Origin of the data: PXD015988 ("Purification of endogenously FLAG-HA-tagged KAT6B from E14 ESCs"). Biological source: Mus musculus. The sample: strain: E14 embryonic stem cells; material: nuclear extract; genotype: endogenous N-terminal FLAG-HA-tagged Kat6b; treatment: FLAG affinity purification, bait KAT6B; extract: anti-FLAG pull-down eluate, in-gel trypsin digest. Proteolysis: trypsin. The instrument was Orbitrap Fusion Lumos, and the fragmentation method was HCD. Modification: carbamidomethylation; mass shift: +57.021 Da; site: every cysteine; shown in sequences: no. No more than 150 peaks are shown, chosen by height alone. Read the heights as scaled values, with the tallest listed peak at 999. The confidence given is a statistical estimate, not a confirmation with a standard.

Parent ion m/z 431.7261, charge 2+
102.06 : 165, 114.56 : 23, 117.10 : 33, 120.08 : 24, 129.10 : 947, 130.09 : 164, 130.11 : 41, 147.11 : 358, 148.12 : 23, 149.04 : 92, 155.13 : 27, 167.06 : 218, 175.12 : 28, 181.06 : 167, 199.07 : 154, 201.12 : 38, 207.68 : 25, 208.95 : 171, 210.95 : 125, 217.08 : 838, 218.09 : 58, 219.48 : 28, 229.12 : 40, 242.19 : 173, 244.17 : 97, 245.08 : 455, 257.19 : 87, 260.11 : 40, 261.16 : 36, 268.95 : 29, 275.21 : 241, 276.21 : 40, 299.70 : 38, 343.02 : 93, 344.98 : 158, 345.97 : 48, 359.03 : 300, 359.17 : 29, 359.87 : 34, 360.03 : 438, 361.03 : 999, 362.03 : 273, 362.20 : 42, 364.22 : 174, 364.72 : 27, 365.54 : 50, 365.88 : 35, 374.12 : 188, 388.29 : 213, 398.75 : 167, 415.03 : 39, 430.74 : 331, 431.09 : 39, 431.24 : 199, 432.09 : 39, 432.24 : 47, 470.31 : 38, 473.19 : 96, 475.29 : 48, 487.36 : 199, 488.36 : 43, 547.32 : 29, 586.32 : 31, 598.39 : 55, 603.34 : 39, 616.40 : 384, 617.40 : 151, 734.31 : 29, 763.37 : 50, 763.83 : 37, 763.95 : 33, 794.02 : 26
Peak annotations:
  147.11 y(1) +K
  261.16 y(2) +N
  362.20 y(3) +T
  475.29 y(4) +L
  603.34 y(5) +Q
  763.37 y(6) +C
  260.11 b(2) +VC
  129.10 y(1)-H2O
  130.09 y(1)-NH3
  586.32 y(5)-NH3
  130.11 y(1)-H2O isotope
  148.12 y(1) isotope
Possible identities:
* VCQLTNK - strong
Modifications: only the fixed ones
Chemical formula: C35H63N11O12S
Error: -0.2 ppm
Bonds covered: 6 of 6
Protein: Non-SMC condensin I complex, subunit G (Ncapg, E9PWG6)
Organism: Mus musculus
Precursor neutral mass: 861.438 Da